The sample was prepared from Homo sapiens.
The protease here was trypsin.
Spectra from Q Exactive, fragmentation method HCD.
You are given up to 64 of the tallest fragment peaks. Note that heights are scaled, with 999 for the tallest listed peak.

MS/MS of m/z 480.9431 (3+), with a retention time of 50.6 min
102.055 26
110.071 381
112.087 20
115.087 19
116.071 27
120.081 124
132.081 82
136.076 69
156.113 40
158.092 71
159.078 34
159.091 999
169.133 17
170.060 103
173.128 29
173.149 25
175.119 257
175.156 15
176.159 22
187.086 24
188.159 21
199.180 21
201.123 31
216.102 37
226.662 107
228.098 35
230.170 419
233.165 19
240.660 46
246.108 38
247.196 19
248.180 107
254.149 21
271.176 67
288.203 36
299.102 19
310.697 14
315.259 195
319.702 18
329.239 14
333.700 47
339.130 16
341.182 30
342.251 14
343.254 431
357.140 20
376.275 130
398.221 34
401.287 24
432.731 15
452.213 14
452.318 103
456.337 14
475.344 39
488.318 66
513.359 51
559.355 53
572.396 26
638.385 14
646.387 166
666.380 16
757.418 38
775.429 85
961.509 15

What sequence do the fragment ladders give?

The 3+ precursor ion, m/z 480.9431, has neutral mass 1439.807 Da.

y-ion ladder, read starting at the C-terminus, from H2O plus a proton (19.018):
y1 175.119: +156.101 = R
y2 288.203: +113.084 = L/I
y3 401.287: +113.084 = L/I
y4 488.318: +87.031 = S
y5 559.355: +71.037 = A
y6 646.387: +87.032 = S
y7 775.429: +129.042 = E
y8 961.509: +186.080 = W
How far from the last y ion to MH+? 479.31 = a gap that fits H + L/I, after taking off the terminal +229.16 (order open)

Result: [gap 479.31]WESASLLR, incomplete where a mass is shown. Any L could be I.

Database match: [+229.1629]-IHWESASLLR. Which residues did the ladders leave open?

[+229.1629]-IH weighs 479.306, for the gap of 479.31.
The peptide's calculated mass is 1439.809 Da.

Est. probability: 99%
Fragment assignments: 102.055: imm. E, 110.071: imm. H, 112.087: imm. R-NH3, 158.092: y(1)-NH3, 159.078: int(SA), 159.091: imm. W, 173.128: int(SL-CO), 175.119: y(1), 201.123: int(SL), 228.098: int(SAS-H2O), 230.170: whole tag, 240.660: b(2)++, 246.108: int(SAS), 271.176: y(2)-NH3, 288.203: y(2), 315.259: a(1), 333.700: b(3)++, 343.254: b(1), 398.221: b(4)++, 401.287: y(3), 432.731: b(5)-H2O++, 452.318: a(2), 488.318: y(4), 559.355: y(5), 646.387: y(6), 757.418: y(7)-H2O, 775.429: y(7), 961.509: y(8)